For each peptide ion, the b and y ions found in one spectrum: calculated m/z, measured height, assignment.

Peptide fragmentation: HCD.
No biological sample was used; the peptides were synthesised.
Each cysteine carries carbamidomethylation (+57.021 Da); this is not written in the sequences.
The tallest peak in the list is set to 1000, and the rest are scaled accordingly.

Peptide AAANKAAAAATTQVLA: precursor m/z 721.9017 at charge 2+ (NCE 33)
(143.081, 1000) <b2>
(203.139, 842) <y2>
(214.119, 921) <b3>
(406.225, 631) <b10 2+>
(456.749, 869) <b11 2+>
(527.294, 658) <b6>
(571.302, 553) <b13 2+>
(598.331, 947) <b7>
(620.836, 500) <b14 2+>
(669.368, 842) <b8>
(740.405, 1000) <b9>
(811.442, 763) <b10>
(912.490, 579) <b11>
(1013.537, 421) <b12>
(1141.596, 605) <b13>

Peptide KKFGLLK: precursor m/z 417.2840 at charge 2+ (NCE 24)
(147.113, 562) <y1>
(257.197, 178) <b2>
(260.197, 164) <y2>
(353.237, 82) <y6 2+>
(404.266, 41) <b3>
(430.302, 96) <y4>
(574.371, 137) <b5>
(577.371, 822) <y5>
(687.455, 507) <b6>
(705.466, 1000) <y6>

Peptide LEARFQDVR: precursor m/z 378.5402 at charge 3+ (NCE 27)
(175.119, 70) <y1>
(243.134, 60) <b2>
(274.187, 1000) <y2>
(389.214, 20) <y3>
(410.725, 10) <y6 2+>
(446.243, 500) <y7 2+>
(510.765, 680) <y8 2+>
(517.273, 20) <y4>
(664.341, 40) <y5>

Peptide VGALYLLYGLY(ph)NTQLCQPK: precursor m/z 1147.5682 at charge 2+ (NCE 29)
(228.134, 140) <b3>
(244.166, 210) <y2>
(341.218, 120) <b4>
(372.224, 30) <y3>
(504.282, 220) <b5>
(532.255, 210) <y4>
(617.366, 430) <b6>
(645.339, 160) <y5>
(730.450, 180) <b7>
(773.397, 70) <y6>
(782.847, 30) <y12 2+>
(874.445, 70) <y7>
(893.513, 100) <b8>
(988.488, 150) <y8>
(1231.518, 290) <y9>
(1344.602, 140) <y10>
(1401.623, 1000) <y11>
(1564.687, 620) <y12>
(1677.771, 260) <y13>
(1790.855, 120) <y14>

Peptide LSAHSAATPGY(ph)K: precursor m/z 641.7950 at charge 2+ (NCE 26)
(147.113, 200) <y1>
(201.123, 50) <b2>
(409.219, 430) <b4>
(496.251, 230) <b5>
(506.218, 880) <y9 2+>
(541.737, 670) <y10 2+>
(544.217, 1000) <y4>
(567.289, 230) <b6>
(585.253, 510) <y11 2+>
(638.326, 250) <b7>
(645.264, 350) <y5>
(716.302, 280) <y6>
(739.373, 520) <b8>
(787.339, 400) <y7>
(874.371, 790) <y8>
(1011.430, 130) <y9>
(1136.477, 130) <b11>

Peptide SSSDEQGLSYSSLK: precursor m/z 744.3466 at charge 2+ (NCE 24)
(147.113, 110) <y1>
(175.071, 200) <b2>
(260.197, 70) <y2>
(262.103, 30) <b3>
(347.229, 140) <y3>
(377.130, 170) <b4>
(434.261, 230) <y4>
(491.764, 30) <y9 2+>
(506.173, 190) <b5>
(556.285, 30) <y10 2+>
(597.324, 210) <y5>
(613.799, 20) <y11 2+>
(634.231, 170) <b6>
(657.315, 160) <y12 2+>
(684.356, 720) <y6>
(691.253, 60) <b7>
(700.831, 40) <y13 2+>
(797.440, 190) <y7>
(804.337, 110) <b8>
(854.462, 1000) <y8>
(891.369, 30) <b9>
(982.520, 420) <y9>
(1054.432, 20) <b10>
(1111.563, 190) <y10>
(1141.464, 20) <b11>
(1226.590, 140) <y11>
(1313.622, 120) <y12>

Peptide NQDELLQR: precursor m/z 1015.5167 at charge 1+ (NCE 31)
(175.119, 700) <y1>
(243.109, 110) <b2>
(303.178, 110) <y2>
(358.136, 80) <b3>
(416.262, 90) <y3>
(487.178, 410) <b4>
(529.346, 290) <y4>
(600.262, 260) <b5>
(658.388, 1000) <y5>
(773.415, 90) <y6>

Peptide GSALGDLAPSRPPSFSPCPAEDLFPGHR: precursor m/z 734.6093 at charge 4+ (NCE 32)
(145.061, 60) <b2>
(175.119, 150) <y1>
(216.098, 440) <b3>
(233.630, 140) <y4 2+>
(307.164, 40) <y5 2+>
(312.178, 20) <y2>
(329.182, 200) <b4>
(369.199, 80) <y3>
(386.203, 50) <b5>
(421.219, 30) <y7 2+>
(466.252, 1000) <y4>
(501.230, 90) <b6>
(569.786, 520) <y10 2+>
(610.325, 10) <b13 2+>
(613.320, 450) <y5>
(614.314, 220) <b7>
(649.801, 60) <y11 2+>
(685.352, 80) <b8>
(698.327, 270) <y12 2+>
(726.405, 330) <y6>
(741.843, 60) <y13 2+>
(751.029, 110) <y20 3+>
(770.891, 20) <b16 2+>
(774.708, 20) <y21 3+>
(819.418, 20) <b17 2+>
(841.432, 370) <y7>
(955.946, 90) <y17 2+>
(970.474, 320) <y8>
(1025.537, 30) <b11>
(1041.511, 170) <y9>
(1077.513, 30) <y19 2+>
(1126.039, 480) <y20 2+>
(1138.564, 840) <y10>
(1161.558, 80) <y21 2+>
(1162.055, 110) <b23 2+>
(1298.595, 80) <y11>
(1395.647, 90) <y12>
(1482.679, 10) <y13>

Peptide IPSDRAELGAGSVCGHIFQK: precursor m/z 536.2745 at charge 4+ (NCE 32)
(147.113, 411) <y1>
(211.144, 110) <b2>
(275.171, 137) <y2>
(297.150, 14) <y7 3+>
(336.695, 110) <y5 2+>
(365.206, 68) <y6 2+>
(385.196, 274) <b7 2+>
(422.240, 438) <y3>
(445.221, 397) <y7 2+>
(494.755, 178) <y8 2+>
(535.324, 219) <y4>
(536.591, 82) <b16 3+>
(538.271, 178) <y9 2+>
(566.782, 425) <y10 2+>
(577.298, 27) <y16 3+>
(602.301, 151) <y11 2+>
(615.641, 82) <y17 3+>
(630.811, 288) <y12 2+>
(644.651, 630) <y18 3+>
(672.383, 137) <y5>
(677.002, 1000) <y19 3+>
(687.353, 55) <y13 2+>
(729.404, 479) <y6>
(769.384, 274) <b7>
(804.383, 178) <b16 2+>
(889.435, 849) <y7>
(966.473, 55) <y18 2+>
(988.503, 192) <y8>
(1075.535, 82) <y9>
(1132.557, 123) <y10>
(1260.615, 27) <y12>

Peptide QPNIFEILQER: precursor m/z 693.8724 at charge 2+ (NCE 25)
(175.119, 71) <y1>
(304.162, 107) <y2>
(432.220, 250) <y3>
(545.304, 428) <y4>
(629.843, 71) <y10 2+>
(658.388, 357) <y5>
(787.431, 536) <y6>
(934.499, 1000) <y7>
(1047.583, 71) <y8>
(1161.626, 107) <y9>

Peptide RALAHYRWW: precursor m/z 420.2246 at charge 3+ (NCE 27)
(205.097, 340) <y1>
(228.146, 40) <b2>
(275.166, 260) <b5 2+>
(341.230, 140) <b3>
(356.698, 30) <b6 2+>
(391.176, 30) <y2>
(412.267, 1000) <b4>
(424.204, 310) <y5 2+>
(434.749, 230) <b7 2+>
(459.722, 20) <y6 2+>
(516.264, 20) <y7 2+>
(527.788, 60) <b8 2+>
(547.278, 220) <y3>
(549.326, 110) <b5>
(551.783, 20) <y8 2+>
(710.341, 980) <y4>
(847.400, 120) <y5>
(918.437, 30) <y6>